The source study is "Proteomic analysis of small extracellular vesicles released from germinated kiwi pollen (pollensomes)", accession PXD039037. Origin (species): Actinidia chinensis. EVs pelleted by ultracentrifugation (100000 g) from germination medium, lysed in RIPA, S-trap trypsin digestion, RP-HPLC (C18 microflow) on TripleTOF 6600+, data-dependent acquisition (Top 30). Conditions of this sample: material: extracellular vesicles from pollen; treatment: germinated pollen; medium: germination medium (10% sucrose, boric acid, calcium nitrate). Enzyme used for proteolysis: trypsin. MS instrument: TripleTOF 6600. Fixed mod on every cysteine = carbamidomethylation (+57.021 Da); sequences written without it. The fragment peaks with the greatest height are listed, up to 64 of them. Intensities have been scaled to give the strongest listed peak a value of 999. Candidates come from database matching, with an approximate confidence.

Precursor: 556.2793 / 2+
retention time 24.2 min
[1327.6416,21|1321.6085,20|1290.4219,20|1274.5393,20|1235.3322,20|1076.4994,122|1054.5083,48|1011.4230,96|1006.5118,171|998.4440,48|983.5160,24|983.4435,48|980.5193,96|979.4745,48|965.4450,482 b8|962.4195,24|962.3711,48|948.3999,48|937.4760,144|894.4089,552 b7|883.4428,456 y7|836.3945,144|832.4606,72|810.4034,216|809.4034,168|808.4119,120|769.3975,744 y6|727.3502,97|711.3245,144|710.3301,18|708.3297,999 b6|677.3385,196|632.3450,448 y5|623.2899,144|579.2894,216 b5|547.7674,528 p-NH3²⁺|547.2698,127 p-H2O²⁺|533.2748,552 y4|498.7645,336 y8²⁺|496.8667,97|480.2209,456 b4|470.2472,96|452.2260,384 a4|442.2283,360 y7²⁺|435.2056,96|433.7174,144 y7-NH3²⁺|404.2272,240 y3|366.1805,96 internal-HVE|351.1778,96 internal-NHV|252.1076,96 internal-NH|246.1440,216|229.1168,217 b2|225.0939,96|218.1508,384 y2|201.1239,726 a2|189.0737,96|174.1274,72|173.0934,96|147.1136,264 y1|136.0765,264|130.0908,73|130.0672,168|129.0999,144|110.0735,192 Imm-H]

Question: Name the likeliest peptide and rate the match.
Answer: DLNHVEWAK
Estimated confidence: near certain, 99%
Also possible: n/a

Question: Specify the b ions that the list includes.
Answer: b2, b4, b5, b6, b7 and b8.

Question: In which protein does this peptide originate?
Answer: Cyclase-associated protein (CEY00_Acc24900, A0A2R6PX78), residues 179 to 187.

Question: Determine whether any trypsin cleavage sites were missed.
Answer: It has none.